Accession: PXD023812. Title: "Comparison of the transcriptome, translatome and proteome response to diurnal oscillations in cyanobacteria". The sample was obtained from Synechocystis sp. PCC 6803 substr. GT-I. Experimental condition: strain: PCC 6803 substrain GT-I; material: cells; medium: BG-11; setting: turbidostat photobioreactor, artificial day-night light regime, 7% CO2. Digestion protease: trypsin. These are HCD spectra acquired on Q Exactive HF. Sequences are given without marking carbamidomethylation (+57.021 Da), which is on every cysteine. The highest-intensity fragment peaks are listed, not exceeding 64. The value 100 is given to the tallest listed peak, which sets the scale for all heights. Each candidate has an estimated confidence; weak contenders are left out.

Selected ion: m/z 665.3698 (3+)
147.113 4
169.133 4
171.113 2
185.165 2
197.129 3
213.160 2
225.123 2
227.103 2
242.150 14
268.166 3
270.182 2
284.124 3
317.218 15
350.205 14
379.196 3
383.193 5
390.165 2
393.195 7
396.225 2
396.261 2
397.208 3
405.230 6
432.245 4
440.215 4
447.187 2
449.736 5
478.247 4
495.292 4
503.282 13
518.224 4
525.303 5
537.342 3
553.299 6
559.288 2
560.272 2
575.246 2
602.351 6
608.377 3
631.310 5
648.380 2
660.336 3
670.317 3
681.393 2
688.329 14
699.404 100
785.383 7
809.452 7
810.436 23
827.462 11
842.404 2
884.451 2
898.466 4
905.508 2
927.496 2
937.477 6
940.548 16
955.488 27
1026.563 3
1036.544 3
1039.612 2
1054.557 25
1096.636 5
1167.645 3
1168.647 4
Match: IGPEYAGPLGVLQPVADGIK
Probability correct: 99%
Mass error: -0.4 ppm
Explained intensity: 90%
Backbone bonds with an ion: 17 of 19
Measured neutral mass: 1993.088 Da
Order taken from the database: I1-G2, G18-I19
Fragment ions: 699.404 y7 | 955.488 b10 | 1054.557 b11 | 810.436 y8-NH3 | 940.548 y9 | 317.218 y3 | 350.205 y7++ | 688.329 b7 | 242.150 int. LQ | 503.282 y5 | 827.462 y8 | 785.383 b8 | 809.452 y8-H2O | 405.230 y8-H2O++ | 937.477 b10-H2O | 602.351 y6 | 553.299 int. PVADGI | 631.310 b6 | 383.193 int. PVAD | 1096.636 y11 | 440.215 int. PVADG | 147.113 y1 | 432.245 y4 | 169.133 int. PV-CO | 898.466 b9 | 1168.647 b12 isotope | 518.224 int. PEYAG | 268.166 b3 | 660.336 a7 | 197.129 int. PV | 670.317 b7-H2O | 379.196 b4-H2O | 1167.645 b12 | 1036.544 b11-H2O | 1026.563 a11 | 608.377 int. PLGVLQ | 284.124 int. GPE | 397.208 b4 | 447.187 int. GPEY | 390.165 int. PEY | 560.272 b5 | 227.103 int. PE | 681.393 y7-H2O | 213.160 int. VL | 927.496 a10 | 396.225 int. QPVA | 185.165 int. VL-CO | 1039.612 y10 | 270.182 int. LGV | 171.113 b2